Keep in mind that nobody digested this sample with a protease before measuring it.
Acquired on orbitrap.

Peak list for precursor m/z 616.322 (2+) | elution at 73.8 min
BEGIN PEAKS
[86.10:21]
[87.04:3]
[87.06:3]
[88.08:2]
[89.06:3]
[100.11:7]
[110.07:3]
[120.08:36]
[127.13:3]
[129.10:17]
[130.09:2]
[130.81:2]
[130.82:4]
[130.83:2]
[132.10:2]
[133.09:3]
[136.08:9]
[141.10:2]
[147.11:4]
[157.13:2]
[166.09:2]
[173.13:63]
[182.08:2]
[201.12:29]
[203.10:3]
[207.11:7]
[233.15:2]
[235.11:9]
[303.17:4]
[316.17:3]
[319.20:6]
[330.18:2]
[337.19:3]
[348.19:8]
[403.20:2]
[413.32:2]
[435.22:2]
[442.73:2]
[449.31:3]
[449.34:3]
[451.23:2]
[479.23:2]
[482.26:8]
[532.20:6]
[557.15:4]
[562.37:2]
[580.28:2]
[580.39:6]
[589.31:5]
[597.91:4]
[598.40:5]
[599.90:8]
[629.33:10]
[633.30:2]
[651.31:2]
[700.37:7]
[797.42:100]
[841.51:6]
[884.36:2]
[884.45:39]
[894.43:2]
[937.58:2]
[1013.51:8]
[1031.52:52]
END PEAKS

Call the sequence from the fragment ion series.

The precursor ion at m/z 616.322 carries charge 2+, so its neutral mass is 1230.629 Da.

y ladder, read from the C-terminal end, beginning with water plus a proton (19.018):
y1 147.11: +128.09 = K
y3 319.20: +172.09 = a gap (could be A + T, in either order)
y4 482.26: +163.06 = Y
y5 629.33: +147.07 = F
y6 700.37: +71.04 = A
y7 797.42: +97.05 = P
y8 884.45: +87.03 = S
y9 1031.52: +147.07 = F
Subtract the last y ion from the whole peptide (MH+): 200.12 = a gap (could be L/I + S, or T + V, in either order)

Starting from a proton (1.007), the b series reads from the N-terminus:
b2 201.12: +200.11 = a gap (could be L/I + S, or T + V, in either order)
b3 348.19: +147.07 = F
b4 435.22: +87.03 = S

Combined: {200.11}FSPAFY{172.09}K. These steps give only the mass of each gap.

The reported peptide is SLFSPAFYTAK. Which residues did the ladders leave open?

200.11 Da is SL, whose residues add up to 200.116.
172.09 Da is TA, whose residues add up to 172.085.
Peptide mass: 1230.628 Da (calculated).

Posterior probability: 0.99
Annotated peaks: 147.11 y1 | 319.20 y3 | 482.26 y4 | 629.33 y5 | 700.37 y6 | 797.42 y7 | 884.45 y8 | 442.73 y8^2+ | 1031.52 y9 | 201.12 b2 | 348.19 b3 | 435.22 b4 | 129.10 y1-H2O | 130.09 y1-NH3 | 1013.51 y9-H2O | 330.18 b3-H2O | 173.13 a2 | 207.11 int. FS-CO | 235.11 int. FS | 316.17 int. PAF | 403.20 int. FSPA | 479.23 int. PAFY | 580.28 int. PAFYT | 651.31 int. PAFYTA | 86.10 immonium L/I | 120.08 immonium F | 136.08 immonium Y